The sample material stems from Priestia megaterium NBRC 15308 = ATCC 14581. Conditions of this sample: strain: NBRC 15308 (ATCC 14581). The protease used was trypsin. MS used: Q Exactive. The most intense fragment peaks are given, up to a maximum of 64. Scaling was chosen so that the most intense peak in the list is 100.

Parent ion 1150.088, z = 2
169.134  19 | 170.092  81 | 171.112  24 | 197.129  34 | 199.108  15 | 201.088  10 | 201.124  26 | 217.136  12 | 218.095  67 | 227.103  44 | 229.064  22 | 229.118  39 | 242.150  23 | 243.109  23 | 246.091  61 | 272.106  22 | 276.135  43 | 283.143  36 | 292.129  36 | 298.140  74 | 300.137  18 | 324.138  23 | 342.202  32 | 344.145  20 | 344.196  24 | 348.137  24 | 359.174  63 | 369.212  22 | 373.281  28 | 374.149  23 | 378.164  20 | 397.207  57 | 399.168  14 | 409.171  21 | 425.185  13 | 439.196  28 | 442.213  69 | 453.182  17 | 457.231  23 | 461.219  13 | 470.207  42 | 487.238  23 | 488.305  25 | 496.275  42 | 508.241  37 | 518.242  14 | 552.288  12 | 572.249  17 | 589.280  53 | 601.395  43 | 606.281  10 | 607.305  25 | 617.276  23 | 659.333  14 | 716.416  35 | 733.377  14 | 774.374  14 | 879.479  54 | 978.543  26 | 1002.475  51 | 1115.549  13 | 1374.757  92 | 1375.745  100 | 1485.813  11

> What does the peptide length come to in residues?
A total of 20 residues.

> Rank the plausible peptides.
NMIGAFYQPEAVVYDIDLLK (very strong)

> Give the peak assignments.
373.281: y3 | 488.305: y4 | 601.395: y5 | 716.416: y6 | 879.479: y7 | 978.543: y8 | 1374.757: y12 | 246.091: b2 | 359.174: b3 | 487.238: b5 | 1485.813: y13-NH3 | 229.064: b2-NH3 | 399.168: b4-NH3 | 470.207: b5-NH3 | 617.276: b6-NH3 | 218.095: a2 | 242.150: int IGA | 276.135: int GAF | 298.140: int PEA | 342.202: int IDL | 344.145: int DID | 378.164: int VYD | 397.207: int PEAV | 439.196: int FYQ | 457.231: int DIDL | 496.275: int PEAVV